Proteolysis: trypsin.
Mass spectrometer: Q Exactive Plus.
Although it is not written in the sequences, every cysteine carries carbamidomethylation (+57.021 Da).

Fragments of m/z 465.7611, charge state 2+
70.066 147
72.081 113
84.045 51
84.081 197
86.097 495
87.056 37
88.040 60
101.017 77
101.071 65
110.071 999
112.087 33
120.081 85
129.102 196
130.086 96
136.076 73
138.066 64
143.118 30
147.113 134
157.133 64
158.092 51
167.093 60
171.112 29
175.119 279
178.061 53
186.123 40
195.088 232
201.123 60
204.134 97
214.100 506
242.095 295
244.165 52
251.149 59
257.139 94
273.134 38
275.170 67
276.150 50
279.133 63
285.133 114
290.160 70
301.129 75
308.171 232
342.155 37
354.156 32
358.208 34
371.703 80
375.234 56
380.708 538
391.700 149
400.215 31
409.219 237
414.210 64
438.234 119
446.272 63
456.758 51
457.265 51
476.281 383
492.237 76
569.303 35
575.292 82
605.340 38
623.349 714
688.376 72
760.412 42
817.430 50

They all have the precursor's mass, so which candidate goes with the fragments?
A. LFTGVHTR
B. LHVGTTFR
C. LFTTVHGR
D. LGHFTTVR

Choice D, LGHFTTVR. Ion matches (b and y): 3 for A, 4 for B, 3 for C and 10 for D.

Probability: 99%
Annotated peaks: 72.081 is immonium V, 86.097 is immonium L/I, 110.071 is immonium H, 112.087 is immonium R-NH3, 120.081 is immonium F, 143.118 is a2, 158.092 is y1-NH3, 167.093 is internal GH-CO, 171.112 is b2, 175.119 is y1, 195.088 is internal GH, 201.123 is internal TV, 257.139 is internal HF-CO, 285.133 is internal HF, 290.160 is b3-H2O, 308.171 is b3, 342.155 is internal GHF, 358.208 is y3-NH3, 371.703 is y6-H2O++, 375.234 is y3, 380.708 is y6++, 400.215 is y7-H2O++, 409.219 is y7++, 456.758 is precursor-H2O++, 476.281 is y4, 605.340 is y5-H2O, 623.349 is y5, 760.412 is y6, 817.430 is y7